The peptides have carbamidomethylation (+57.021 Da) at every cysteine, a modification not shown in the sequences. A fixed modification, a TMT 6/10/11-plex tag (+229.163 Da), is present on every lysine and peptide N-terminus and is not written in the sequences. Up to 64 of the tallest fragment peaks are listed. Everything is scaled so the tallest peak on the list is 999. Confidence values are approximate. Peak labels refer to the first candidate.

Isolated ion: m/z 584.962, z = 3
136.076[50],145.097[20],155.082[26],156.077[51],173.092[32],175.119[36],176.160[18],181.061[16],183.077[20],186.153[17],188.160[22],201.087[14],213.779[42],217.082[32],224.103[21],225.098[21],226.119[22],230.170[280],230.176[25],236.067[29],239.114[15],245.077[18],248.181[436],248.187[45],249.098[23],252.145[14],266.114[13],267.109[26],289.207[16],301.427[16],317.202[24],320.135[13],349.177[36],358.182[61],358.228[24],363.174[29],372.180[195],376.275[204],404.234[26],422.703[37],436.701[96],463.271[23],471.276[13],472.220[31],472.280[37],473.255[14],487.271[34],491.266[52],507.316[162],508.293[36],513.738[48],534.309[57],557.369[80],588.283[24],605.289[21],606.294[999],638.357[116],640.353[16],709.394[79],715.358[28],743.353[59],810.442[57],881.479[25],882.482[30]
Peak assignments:
y1 376.275
y2 507.316
y3 638.357
y4 709.394
y5 810.442
y6 881.479
b1 317.202
b2 404.234
b3 491.266
b4 606.294
b5 743.353
b5^2+ 372.180
b6^2+ 436.701
b7^2+ 472.220
b3-H2O 473.255
b4-H2O 588.283
b5-H2O^2+ 363.174
b8-H2O^2+ 513.738
a1 289.207
a3 463.271
a5 715.358
internal AT-CO 145.097
internal AT-H2O 155.082
internal AT 173.092
internal EA-H2O 183.077
internal EA 201.087
internal HE-CO 239.114
internal HE-H2O 249.098
internal HE 267.109
intact tag 230.170
Sequence: SSSDHEATAMMK
Posterior probability: 99%
Modified residues: only the fixed ones
Molecular formula: C66[13C]8H123N17[15N]2O25S2
Share of listed intensity explained: 66%
Backbone bonds with an ion: 11 of 11
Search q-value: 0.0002
Protein's organism: Mus musculus
Precursor neutral mass: 1751.864 Da

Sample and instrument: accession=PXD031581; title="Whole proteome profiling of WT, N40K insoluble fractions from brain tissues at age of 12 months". The sample material stems from Mus musculus. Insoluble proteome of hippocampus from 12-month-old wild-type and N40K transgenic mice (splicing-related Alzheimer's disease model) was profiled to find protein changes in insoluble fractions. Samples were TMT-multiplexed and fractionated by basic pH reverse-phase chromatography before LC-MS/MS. Sample details: run type: fraction series; material: hippocampus; time: 12 months of age; extract: RIPA-insoluble fraction (8 M urea, 2% SDS); tmt mix: wild type and N40K transgenic; fraction: 33. Proteolysis: trypsin. Instrument: Q Exactive HF; fragmentation: HCD.